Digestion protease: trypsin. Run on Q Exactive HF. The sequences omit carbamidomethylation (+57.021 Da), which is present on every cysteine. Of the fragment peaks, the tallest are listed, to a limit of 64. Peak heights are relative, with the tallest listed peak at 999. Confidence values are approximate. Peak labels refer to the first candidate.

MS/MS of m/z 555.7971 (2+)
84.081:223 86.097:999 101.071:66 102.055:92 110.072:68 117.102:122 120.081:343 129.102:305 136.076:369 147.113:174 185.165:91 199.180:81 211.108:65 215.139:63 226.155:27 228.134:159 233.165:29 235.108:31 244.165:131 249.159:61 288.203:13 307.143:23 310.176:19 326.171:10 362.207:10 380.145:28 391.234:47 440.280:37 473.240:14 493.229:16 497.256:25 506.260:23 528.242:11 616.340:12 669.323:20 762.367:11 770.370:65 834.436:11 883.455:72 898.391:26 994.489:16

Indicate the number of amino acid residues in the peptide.
Its length is 9 residues.

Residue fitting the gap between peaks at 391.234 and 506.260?
Gap 115.026: aspartate (D), residue mass 115.027.

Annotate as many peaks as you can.
86.10 = immonium L/I | 136.08 = immonium Y | 120.08 = immonium F | 129.10 = y1-18 | 84.08 = immonium K-17 | 147.11 = y1 | 228.13 = b2 | 244.17 = y2 | 883.46 = y7 | 101.07 = immonium Q | 770.37 = y6 | 211.11 = b2-17 | 215.14 = int LT | 391.23 = y3 | 380.15 = int TYD | 226.16 = y2-18 | 497.26 = y8-18(2+) | 506.26 = y4 | 669.32 = y5 | 994.49 = y8-17 | 493.23 = int LTYD

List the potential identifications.
VQLTYDFPK
ID confidence: confident

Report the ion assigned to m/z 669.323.
The peak at m/z 669.323 belongs to y5, i.e. the last 5 residues (YDFPK), charge 1+.

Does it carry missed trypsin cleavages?
Zero.

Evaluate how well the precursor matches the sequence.
Calculated m/z 555.7951 implies an error of +3.5 ppm.